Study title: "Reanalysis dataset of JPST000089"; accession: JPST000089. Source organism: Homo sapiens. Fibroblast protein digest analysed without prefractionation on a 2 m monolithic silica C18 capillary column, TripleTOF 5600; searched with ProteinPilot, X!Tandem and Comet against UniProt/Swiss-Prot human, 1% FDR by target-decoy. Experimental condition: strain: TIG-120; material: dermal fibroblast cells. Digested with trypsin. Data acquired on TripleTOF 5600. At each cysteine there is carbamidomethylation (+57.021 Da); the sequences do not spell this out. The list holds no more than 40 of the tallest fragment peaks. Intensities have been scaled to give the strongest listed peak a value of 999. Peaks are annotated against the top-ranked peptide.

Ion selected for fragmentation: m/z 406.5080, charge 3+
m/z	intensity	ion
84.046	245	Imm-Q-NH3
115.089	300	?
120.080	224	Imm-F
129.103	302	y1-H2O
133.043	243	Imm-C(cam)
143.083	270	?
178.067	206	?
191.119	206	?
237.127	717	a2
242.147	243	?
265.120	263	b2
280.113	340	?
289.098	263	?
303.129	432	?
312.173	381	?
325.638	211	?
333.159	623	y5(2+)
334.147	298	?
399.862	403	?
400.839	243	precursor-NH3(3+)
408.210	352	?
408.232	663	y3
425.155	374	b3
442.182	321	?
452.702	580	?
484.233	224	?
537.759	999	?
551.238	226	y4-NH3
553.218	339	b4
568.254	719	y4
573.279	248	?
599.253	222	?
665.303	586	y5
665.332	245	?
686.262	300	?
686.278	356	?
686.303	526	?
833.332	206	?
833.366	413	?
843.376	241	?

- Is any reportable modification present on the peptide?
  No, none to report.

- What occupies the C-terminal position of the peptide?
  That is lysine (K).

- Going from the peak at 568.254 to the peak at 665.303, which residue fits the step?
  The gap equals 97.049 and corresponds to proline (P), which has a residue mass of 97.053.

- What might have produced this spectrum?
  TYCQPCFNK
Probability: 98%

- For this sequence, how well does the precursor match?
  The theoretical value, m/z 406.5074, yields a relative error of +1.4 ppm.

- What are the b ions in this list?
  b2, b3 and b4.